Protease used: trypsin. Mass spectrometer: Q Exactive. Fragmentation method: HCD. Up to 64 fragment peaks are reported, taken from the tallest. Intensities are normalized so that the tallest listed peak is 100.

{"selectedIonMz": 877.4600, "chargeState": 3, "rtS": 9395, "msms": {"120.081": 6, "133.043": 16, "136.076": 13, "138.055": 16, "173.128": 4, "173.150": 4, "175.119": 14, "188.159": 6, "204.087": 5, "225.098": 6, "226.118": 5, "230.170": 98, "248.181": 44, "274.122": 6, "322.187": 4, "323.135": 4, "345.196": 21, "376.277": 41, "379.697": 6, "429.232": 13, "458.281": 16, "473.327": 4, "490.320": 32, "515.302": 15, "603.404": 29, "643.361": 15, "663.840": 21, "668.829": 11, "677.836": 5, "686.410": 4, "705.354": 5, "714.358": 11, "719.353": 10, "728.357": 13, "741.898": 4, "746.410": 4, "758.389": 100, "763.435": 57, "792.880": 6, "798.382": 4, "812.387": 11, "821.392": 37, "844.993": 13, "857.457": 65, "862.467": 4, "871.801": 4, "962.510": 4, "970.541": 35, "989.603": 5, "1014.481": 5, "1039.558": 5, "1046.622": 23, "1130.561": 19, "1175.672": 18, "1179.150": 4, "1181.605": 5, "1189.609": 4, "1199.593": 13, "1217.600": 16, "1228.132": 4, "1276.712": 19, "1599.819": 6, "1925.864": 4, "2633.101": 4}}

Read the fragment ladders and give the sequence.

The neutral mass is 2629.358 Da for the 3+ precursor at m/z 877.4600.

We read the y series from the C-terminus, starting from water plus a proton (19.018):
y1 376.277: +357.259 = K(+229.16)
y2 490.320: +114.043 = N
y3 603.404: +113.084 = L/I
y4 763.435: +160.031 = C(+57.02)
y6 989.603: +226.168 = maybe L/I + L/I
y7 1046.622: +57.019 = G
y8 1175.672: +129.050 = E
y9 1276.712: +101.040 = T
Gap between the last y ion and the whole peptide (MH+): 1353.65 = a gap (residues unknown)

For the b series, read from the N-terminus and start from a proton (1.007):
b1 345.196: +344.189 = D with the terminal +229.16
b2 458.281: +113.085 = L/I
b3 515.302: +57.021 = G
b4 643.361: +128.059 = Q
b5 758.389: +115.028 = D
b6 857.457: +99.068 = V
b7 970.541: +113.084 = L/I
b8 1130.561: +160.020 = C(+57.02)
b9 1217.600: +87.039 = S

b 1217.600 plus y 1276.712 differs from the neutral mass plus two protons by 137.06 = H

These singly charged ions give only part of the sequence: (tmt)-DLGQDVLC(cam)SHTEG[226.168 Da]C(cam)LNK(tmt). Leu and Ile weigh the same, so both are written L.

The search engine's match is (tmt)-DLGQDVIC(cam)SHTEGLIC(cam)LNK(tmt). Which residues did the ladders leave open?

226.168 = LI (calculated 226.168)
Whole peptide: calculated 2629.361 Da, measured 2629.358.

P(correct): 99%
Fragment ions:
133.04 Imm-C(cam)
225.10 int SH
230.17 whole tag
274.12 int IC(cam)
345.20 b1
376.28 y1
458.28 b2
490.32 y2
515.30 b3
603.40 y3
643.36 b4
668.83 b10-H2O^2
677.84 b10^2
719.35 b11-H2O^2
728.36 b11^2
741.90 y11-H2O^2
746.41 y4-NH3
758.39 b5
763.44 y4
792.88 b12^2
812.39 b13-H2O^2
821.39 b13^2
857.46 b6
970.54 b7
989.60 y6
1014.48 b16^2
1046.62 y7
1130.56 b8
1175.67 y8
1189.61 a9
1199.59 b9-H2O
1217.60 b9
1276.71 y9